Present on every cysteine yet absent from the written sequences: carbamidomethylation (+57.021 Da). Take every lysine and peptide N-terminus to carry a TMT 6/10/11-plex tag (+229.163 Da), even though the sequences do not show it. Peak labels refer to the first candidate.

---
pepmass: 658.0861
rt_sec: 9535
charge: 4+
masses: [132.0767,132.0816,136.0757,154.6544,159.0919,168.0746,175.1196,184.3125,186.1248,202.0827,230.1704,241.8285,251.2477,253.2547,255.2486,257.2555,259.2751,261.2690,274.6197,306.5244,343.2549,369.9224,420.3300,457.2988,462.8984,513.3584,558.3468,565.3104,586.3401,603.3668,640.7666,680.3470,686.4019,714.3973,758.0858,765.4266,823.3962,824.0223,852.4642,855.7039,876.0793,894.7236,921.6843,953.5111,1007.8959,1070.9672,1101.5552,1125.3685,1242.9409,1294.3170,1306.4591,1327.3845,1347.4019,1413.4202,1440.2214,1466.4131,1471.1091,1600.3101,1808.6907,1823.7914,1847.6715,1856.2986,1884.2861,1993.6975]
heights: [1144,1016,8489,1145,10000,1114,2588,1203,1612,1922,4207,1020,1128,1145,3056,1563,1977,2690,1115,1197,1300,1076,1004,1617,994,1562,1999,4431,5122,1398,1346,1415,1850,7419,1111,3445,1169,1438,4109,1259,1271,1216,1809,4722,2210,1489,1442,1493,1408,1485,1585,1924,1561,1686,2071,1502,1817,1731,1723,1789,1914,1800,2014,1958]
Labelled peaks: y1 at 175.1196, y4 at 565.3104, y6 at 765.4266, y7 at 852.4642, y8 at 953.5111, b1 at 343.2549, b2 at 457.2988, b3 at 586.3401, b4 at 714.3973, b7 at 1101.5552, a3 at 558.3468, a4 at 686.4019, SN internal at 202.0827, Imm-Y at 136.0757, Imm-W at 159.0919, whole tag at 230.1704
Peptide candidates: {"LNEQWSNVANQYTSSIYNIR": "confident, 99%"}
Precursor error: +0.7 ppm
Matched intensity: 47%
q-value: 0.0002

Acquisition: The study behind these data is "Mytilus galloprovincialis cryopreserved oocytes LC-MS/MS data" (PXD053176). This one is from Mytilus galloprovincialis. The sample: material: oocytes; multiplexed conditions: seawater control, DMSO 1.5 M, ethylene glycol 1.5 M, each cryoprotectant with flash freezing or monitored slow freezing; fraction: 6. Proteolytic enzyme: trypsin. MS used: LTQ Orbitrap Elite.